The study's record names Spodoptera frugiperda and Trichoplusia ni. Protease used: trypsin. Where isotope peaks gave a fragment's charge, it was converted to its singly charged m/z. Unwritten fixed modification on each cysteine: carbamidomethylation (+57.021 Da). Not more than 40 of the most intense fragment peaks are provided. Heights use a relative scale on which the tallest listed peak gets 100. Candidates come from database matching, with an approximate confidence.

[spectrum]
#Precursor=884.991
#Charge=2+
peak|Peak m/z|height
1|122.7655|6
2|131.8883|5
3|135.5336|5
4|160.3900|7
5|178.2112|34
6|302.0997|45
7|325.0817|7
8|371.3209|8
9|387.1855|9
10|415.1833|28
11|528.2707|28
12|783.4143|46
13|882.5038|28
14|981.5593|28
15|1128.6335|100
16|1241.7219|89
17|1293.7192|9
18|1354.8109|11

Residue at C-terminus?
R = arginine.

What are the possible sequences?
DADLLIFVVPHQFVR
Posterior probability: 99%
Competing matches: none

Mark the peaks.
783.4143: y6, 882.5038: y7, 981.5593: y8, 1128.6335: y9, 1241.7219: y10, 1354.8109: y11, 302.0997: b3, 415.1833: b4, 528.2707: b5